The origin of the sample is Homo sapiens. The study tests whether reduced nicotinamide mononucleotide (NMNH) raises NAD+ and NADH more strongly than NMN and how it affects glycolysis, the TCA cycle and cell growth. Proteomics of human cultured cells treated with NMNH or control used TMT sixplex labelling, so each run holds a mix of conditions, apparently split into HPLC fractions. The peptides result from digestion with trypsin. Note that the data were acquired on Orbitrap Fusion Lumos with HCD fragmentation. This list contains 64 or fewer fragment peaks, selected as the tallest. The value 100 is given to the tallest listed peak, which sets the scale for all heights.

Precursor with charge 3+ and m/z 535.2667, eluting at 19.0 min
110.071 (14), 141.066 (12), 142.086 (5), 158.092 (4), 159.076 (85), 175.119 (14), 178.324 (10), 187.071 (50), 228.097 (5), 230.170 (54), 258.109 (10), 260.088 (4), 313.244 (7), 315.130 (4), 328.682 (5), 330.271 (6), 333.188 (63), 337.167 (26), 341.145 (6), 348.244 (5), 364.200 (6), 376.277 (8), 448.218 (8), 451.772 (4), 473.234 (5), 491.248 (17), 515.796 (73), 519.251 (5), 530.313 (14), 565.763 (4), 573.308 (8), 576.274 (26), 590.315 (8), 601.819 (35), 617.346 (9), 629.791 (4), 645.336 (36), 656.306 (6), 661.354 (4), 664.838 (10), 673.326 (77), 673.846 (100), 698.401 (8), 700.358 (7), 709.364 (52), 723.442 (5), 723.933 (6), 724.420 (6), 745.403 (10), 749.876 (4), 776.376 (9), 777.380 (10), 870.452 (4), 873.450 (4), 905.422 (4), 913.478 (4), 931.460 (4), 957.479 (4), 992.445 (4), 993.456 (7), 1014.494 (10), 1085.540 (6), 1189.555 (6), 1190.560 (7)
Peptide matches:
1. DAAGSGDK(+229.16)PGADTGR, 0.99
PTMs: a TMT 6/10/11-plex tag on K8
Formula: C61[13C]4H107N20[15N]O26
Calculated monoisotopic mass: 1602.7801 Da
Share of listed intensity explained: 77%
Bond coverage: 12 of 14
Source protein: Large ribosomal subunit protein mL53 (MRPL53, Q96EL3)
Position in protein: 98-112
Taxon: Homo sapiens
Precursor neutral mass: 1602.778 Da
Peak labels: y1-17 (158.092); a2 (159.076); y1 (175.119); b2 (187.071); cleaved tag (230.170); b3 (258.109); internal SGD (260.088); b4 (315.130); y3 (333.188); y7^2 (337.167); internal PGAD (341.145); y4 (448.218); y8^2 (515.796); y5 (519.251); internal GDK(+229.16) (530.313); y9^2 (573.308); y6 (576.274); y10^2 (601.819); internal SGDK(+229.16) (617.346); y11^2 (645.336); y7-17 (656.306); y12-18^2 (664.838); y7 (673.326); y12^2 (673.846); y13-18^2 (700.358); y13^2 (709.364); b8 (931.460); b10 (1085.540)